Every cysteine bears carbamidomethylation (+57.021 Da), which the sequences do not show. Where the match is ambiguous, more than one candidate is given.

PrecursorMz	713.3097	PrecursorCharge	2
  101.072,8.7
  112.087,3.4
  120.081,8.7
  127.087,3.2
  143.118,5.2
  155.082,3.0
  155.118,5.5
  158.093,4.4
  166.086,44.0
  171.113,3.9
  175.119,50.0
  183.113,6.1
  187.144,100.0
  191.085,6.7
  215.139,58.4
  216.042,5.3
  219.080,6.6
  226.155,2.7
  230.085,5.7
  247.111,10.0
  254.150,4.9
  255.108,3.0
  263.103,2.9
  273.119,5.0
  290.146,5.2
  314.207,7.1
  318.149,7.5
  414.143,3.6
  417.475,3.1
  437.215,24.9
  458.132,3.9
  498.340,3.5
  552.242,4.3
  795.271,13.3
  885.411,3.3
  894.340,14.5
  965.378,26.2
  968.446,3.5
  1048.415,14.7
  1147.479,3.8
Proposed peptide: TLVM(+15.99)AVY(+79.97)DFDR
Est. probability: 0.99
Mods: oxidation on M4 and phosphorylation on Y7
Elemental formula: C60H93N14O22PS
Monoisotopic mass: 1424.6047 Da
Precursor error: +0.1 ppm
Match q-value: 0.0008
Protein match: Synaptotagmin-1 (Syt1, P46096)
Residues: 223-233
Protein's organism: Mus musculus
Precursor neutral mass: 1424.605 Da
Residues the ladder does not order: T1-L2
Interpreted peaks: {"a2": 187.144, "b2": 215.139, "y1": 175.119, "y7": 965.378, "y3": 437.215, "y8-64": 1048.415, "y6": 894.340, "y5": 795.271, "internal-VM(+15.99)": 247.111, "Imm-F": 120.081, "internal-VM(+15.99)A": 318.149, "b3": 314.207, "internal-M(+15.99)A-28": 191.085, "internal-M(+15.99)A": 219.080, "Imm-Y(ph)": 216.042, "y2": 290.146, "internal-AV-28": 143.118, "y2-17": 273.119, "y1-17": 158.093, "y4": 552.242, "internal-AV": 171.113, "internal-VY(+79.97)D": 458.132, "y9-64": 1147.479, "internal-AVY(+79.97)": 414.143, "Imm-R-17": 112.087, "internal-DF": 263.103}

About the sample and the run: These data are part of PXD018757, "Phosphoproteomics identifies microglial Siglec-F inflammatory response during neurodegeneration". The biological material was derived from Mus musculus. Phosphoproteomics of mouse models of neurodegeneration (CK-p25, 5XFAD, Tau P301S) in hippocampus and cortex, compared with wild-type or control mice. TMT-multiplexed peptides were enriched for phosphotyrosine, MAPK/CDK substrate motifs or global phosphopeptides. Experimental condition: method: TMT labelled, phosphopeptide enrichment, LC-MS/MS; extract: phosphotyrosine enrichment. The peptides result from digestion with trypsin. Precursors were fragmented using HCD.